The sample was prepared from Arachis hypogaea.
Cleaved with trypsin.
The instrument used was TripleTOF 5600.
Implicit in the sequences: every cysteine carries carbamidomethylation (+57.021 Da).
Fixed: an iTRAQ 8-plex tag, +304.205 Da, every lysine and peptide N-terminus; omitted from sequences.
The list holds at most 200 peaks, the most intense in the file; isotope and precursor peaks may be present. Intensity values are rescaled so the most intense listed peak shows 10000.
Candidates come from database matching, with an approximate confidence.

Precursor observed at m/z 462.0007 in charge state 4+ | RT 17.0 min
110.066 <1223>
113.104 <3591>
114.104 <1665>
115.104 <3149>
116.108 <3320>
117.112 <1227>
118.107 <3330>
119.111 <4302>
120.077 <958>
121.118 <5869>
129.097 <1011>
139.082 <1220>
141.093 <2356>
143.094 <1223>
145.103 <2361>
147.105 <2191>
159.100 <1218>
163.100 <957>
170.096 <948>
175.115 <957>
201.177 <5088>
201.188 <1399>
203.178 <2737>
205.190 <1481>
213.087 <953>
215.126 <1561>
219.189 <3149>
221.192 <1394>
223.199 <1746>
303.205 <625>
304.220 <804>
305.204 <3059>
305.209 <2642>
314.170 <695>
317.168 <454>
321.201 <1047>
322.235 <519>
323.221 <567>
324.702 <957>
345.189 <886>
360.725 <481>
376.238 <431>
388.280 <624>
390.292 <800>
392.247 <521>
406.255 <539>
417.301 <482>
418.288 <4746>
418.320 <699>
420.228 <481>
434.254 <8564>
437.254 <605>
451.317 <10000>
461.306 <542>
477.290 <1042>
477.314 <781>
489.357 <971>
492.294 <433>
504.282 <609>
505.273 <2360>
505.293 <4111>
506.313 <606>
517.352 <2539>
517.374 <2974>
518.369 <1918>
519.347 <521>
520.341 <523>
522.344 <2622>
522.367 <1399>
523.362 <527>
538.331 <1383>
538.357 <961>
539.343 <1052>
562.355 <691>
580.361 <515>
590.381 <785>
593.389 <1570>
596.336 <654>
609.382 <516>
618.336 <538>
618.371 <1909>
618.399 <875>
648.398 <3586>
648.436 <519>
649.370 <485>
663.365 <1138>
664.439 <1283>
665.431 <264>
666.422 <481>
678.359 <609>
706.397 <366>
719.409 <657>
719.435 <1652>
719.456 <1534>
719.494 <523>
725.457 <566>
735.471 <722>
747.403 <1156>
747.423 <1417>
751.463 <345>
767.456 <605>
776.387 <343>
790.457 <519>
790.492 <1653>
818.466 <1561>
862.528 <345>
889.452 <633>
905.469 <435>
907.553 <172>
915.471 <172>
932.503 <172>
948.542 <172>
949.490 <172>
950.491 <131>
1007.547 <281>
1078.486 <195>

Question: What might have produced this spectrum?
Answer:
1. EALEAMETQSK | near certain, 99%

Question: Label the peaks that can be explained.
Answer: 451.317 (y1) | 538.357 (y2) | 666.422 (y3) | 767.456 (y4) | 434.254 (b1) | 505.293 (b2) | 618.371 (b3) | 747.423 (b4) | 818.466 (b5) | 949.490 (b6) | 520.341 (y2-18) | 648.398 (y3-18) | 649.370 (y3-17) | 324.702 (y3-18^2+) | 505.273 (y6-18^2+) | 406.255 (a1) | 477.290 (a2) | 590.381 (a3) | 790.457 (a5) | 314.170 (ALE internal) | 113.104 (tag reporter) | 114.104 (tag reporter) | 115.104 (tag reporter) | 116.108 (tag reporter) | 117.112 (tag reporter) | 118.107 (tag reporter) | 119.111 (tag reporter) | 121.118 (tag reporter) | 950.491 (b6 M+1)

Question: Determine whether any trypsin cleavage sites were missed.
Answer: The peptide contains none.

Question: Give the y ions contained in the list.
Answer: y1, y2, y3 and y4.

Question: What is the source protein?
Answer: ATP synthase 24 kDa subunit, mitochondrial (Ahy_A03g011981, A0A445DS79), residues 210 to 220.